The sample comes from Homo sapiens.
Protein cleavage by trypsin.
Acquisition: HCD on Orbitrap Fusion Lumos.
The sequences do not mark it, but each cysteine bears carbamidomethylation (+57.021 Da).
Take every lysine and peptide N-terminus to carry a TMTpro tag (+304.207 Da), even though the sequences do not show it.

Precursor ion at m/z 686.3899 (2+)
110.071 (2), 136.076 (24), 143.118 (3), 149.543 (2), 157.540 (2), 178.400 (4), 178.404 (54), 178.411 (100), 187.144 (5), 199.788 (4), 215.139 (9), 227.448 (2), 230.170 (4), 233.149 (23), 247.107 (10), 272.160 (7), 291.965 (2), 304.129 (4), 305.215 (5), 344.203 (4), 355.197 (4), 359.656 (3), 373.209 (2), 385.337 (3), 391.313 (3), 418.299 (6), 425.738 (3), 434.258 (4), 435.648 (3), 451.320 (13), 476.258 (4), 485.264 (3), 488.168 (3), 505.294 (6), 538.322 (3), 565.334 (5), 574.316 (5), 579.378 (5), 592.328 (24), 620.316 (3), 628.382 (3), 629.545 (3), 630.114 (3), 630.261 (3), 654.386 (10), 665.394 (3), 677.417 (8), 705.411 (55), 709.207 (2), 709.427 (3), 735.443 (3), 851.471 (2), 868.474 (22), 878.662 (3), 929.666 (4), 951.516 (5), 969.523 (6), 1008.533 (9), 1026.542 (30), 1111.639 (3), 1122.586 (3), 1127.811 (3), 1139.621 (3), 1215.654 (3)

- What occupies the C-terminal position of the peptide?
  Leucine or isoleucine (L/I).

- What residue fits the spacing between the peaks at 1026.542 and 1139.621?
  The match is leucine or isoleucine (L/I): gap 113.079, residue mass 113.084.

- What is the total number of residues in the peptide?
  It has 10 residues.

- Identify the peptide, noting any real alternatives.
  EASIYTGITL
Match confidence: high, 99%

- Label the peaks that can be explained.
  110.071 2 none
136.076 24 imm Y
143.118 3 none
149.543 2 none
157.540 2 none
178.400 4 none
178.404 54 none
178.411 100 none
187.144 5 none
199.788 4 none
215.139 9 y2-H2O
227.448 2 none
230.170 4 none
233.149 23 y2
247.107 10 none
272.160 7 int ASI
291.965 2 none
304.129 4 none
305.215 5 cleaved tag
344.203 4 none
355.197 4 none
359.656 3 none
373.209 2 int TGIT
385.337 3 none
391.313 3 none
418.299 6 none
425.738 3 none
434.258 4 b1
435.648 3 none
451.320 13 none
476.258 4 none
485.264 3 none
488.168 3 none
505.294 6 b2
538.322 3 none
565.334 5 none
574.316 5 b3-H2O
579.378 5 none
592.328 24 b3
620.316 3 none
628.382 3 none
629.545 3 none
630.114 3 none
630.261 3 none
654.386 10 none
665.394 3 none
677.417 8 a4
705.411 55 b4
709.207 2 none
709.427 3 none
735.443 3 none
851.471 2 none
868.474 22 b5
878.662 3 none
929.666 4 none
951.516 5 b6-H2O
969.523 6 b6
1008.533 9 b7-H2O
1026.542 30 b7
1111.639 3 a8
1122.586 3 none
1127.811 3 none
1139.621 3 b8
1215.654 3 none

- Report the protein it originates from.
  V-type proton ATPase catalytic subunit A (ATP6V1A, P38606), residues 324 to 333.

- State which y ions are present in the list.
  y2.

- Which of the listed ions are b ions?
  b1, b2, b3, b4, b5, b6, b7 and b8.